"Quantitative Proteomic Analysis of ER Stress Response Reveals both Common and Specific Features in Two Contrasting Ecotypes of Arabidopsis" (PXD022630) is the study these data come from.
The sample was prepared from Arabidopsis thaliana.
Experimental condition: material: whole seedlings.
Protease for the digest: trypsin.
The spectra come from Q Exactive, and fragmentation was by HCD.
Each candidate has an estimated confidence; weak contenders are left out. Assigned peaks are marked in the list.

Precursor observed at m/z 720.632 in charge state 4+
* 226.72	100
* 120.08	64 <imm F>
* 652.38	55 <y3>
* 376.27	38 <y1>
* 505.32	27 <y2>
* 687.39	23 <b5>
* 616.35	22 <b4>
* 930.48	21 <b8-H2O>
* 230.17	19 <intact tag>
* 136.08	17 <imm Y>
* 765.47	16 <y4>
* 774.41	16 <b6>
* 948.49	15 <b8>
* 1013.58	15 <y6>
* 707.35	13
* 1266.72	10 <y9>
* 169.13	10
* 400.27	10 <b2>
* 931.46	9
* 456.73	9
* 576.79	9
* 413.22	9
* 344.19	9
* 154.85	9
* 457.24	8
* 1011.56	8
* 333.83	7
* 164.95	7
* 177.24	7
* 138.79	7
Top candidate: (+229.16)-AVSEASSSFGAGYVAGPVTFIFEK(+229.16) (fairly high)
Modifications: a TMT 6/10/11-plex tag on the N-terminus and a TMT 6/10/11-plex tag on K24
Bond coverage: 11 of 23
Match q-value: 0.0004
Neutral mass: 2878.499 Da
Residues the ladder does not order: A1-V2, S3-E4, F9-A15, G16-V18, T19-F20